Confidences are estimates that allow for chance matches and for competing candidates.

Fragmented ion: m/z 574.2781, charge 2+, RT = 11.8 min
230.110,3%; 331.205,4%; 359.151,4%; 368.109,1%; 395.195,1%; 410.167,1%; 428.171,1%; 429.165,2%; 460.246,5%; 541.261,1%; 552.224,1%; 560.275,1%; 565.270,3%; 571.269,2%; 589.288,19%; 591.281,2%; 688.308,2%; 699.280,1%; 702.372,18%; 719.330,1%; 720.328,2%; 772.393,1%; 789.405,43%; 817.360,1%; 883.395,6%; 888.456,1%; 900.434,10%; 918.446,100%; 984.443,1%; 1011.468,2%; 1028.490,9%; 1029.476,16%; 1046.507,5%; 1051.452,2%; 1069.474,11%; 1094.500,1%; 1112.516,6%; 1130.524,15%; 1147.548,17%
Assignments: 331.205 y3 +GVR, 460.246 y4 +E, 589.288 y5 +E, 702.372 y6 +L, 789.405 y7 +S, 918.446 y8 +E, 1046.507 y9 +Q, 230.110 b2 +TQ, 359.151 b3 +E, 688.308 b6 +SLE, 817.360 b7 +E, 571.269 y5-H2O, 900.434 y8-H2O, 1028.490 y9-H2O, 1029.476 y9-NH3, 428.171 b4-H2O, 429.165 b4-NH3, 541.261 b5-H2O, 565.270 precursor-H2O^2, 1147.548 precursor
Best candidate: TQESLEEGVR
Conf.: 99%
Runners-up: none
Theoretical neutral mass: 1146.5517 Da | Error: -8.7 ppm | Backbone bonds with an ion: 7 of 9 | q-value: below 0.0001 | Protein match: Succinate dehydrogenase [ubiquinone] flavoprotein subunit, mitochondrial (PDIGIT_LOCUS4577, A0A9W4XH75) | Protein positions: 597-606 | Taxon: Periconia digitata | Order not fixed by the main ion series: G8-R10

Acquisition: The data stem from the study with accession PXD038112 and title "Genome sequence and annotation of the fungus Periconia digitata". Taxon: Periconia digitata. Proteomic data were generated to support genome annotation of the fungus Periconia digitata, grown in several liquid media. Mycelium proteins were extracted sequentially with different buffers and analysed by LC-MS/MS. Recorded for this sample: strain: Y3 (CNCM I-4278); material: mycelium. Proteolytic enzyme: trypsin. Mass spectrometer: timsTOF Pro.